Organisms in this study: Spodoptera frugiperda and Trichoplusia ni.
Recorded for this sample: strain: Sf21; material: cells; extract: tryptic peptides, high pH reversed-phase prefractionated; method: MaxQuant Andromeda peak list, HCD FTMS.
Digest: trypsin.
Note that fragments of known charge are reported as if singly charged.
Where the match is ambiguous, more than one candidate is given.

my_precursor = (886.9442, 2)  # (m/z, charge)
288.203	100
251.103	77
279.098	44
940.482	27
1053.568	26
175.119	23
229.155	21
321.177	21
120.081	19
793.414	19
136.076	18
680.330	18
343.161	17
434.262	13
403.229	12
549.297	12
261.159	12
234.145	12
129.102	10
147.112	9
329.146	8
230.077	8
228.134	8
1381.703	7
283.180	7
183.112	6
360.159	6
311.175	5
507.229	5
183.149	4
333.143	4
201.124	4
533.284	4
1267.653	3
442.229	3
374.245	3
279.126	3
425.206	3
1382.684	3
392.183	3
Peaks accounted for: 120.081 F immonium; 129.102 y1-H2O+; 136.076 Y immonium; 147.112 y1+; 183.112 internal LS-H2O; 201.124 internal LS; 228.134 internal LN; 230.077 internal ND; 234.145 y2+; 251.103 a2+; 261.159 internal LF; 279.098 b2+; 321.177 y3+; 329.146 internal NDV; 343.161 internal LND; 360.159 internal LMD; 374.245 internal LFL; 392.183 b3+; 434.262 y4+; 442.229 internal LNDV; 507.229 internal FLMD; 680.330 y6+; 793.414 y7+; 940.482 y8+; 1053.568 y9+; 1267.653 y11+; 1381.703 y12+
Leading candidate: DYLNDVLFLMDLSSK, almost certain
PTMs: none
Formula: C80H125N17O26S
Error: +2.0 ppm
Intensity explained: 67%
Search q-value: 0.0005
Precursor neutral mass: 1771.874 Da
Residues the ladder does not order: D1-Y2, D5-V6, M10-D11